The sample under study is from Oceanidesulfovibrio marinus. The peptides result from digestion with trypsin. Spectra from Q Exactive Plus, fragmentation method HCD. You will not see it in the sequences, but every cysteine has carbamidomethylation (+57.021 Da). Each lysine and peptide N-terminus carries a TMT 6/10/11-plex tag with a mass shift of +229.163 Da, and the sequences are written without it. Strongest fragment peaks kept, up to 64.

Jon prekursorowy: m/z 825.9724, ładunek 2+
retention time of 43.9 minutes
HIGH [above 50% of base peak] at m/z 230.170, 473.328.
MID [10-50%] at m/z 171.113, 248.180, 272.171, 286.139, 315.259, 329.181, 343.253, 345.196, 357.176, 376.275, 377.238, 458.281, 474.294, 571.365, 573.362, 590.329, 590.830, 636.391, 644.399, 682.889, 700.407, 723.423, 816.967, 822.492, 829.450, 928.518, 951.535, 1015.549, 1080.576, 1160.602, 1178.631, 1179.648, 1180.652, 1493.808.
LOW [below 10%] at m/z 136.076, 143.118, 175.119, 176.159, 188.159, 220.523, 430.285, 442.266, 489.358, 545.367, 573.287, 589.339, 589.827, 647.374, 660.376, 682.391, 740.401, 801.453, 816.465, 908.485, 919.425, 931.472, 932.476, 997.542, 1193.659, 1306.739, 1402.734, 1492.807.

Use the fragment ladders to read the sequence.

Precursor (2+) at m/z 825.9724: neutral mass 1649.930 Da.

Starting from water plus a proton (19.018), the y series reads from the C-terminus:
y1 376.275: +357.257 = K(+229.16)
y2 473.328: +97.053 = P
y3 636.391: +163.063 = Y
y4 723.423: +87.032 = S
y5 822.492: +99.069 = V
y6 951.535: +129.043 = E
y7 1080.576: +129.041 = E
y8 1193.659: +113.083 = L/I
y9 1306.739: +113.080 = L/I
Between the last y ion and the whole peptide (MH+): 344.20 = D with the terminal +229.16

For the b series, read from the N-terminus and start from a proton (1.007):
b1 345.196: +344.189 = D with the terminal +229.16
b2 458.281: +113.085 = L/I
b3 571.365: +113.084 = L/I
b4 700.407: +129.042 = E
b5 829.450: +129.043 = E
b6 928.518: +99.068 = V
b7 1015.549: +87.031 = S
Last b ion to MH+ minus water: 617.38 = a gap, left open

Peptide: DILEEVSYPK | calculated mass: 1649.928 Da. Telling L from I takes more than these masses.

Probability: 99%
Labelled peaks:
136.076,immonium Y
230.170,whole tag
345.196,b1
376.275,y1
430.285,a2
458.281,b2
473.328,y2
571.365,b3
636.391,y3
682.391,b4-H2O
700.407,b4
723.423,y4
801.453,a5
816.967,p-H2O(2+)
822.492,y5
829.450,b5
928.518,b6
951.535,y6
997.542,b7-H2O
1015.549,b7
1080.576,y7
1160.602,b8-H2O
1193.659,y8
1306.739,y9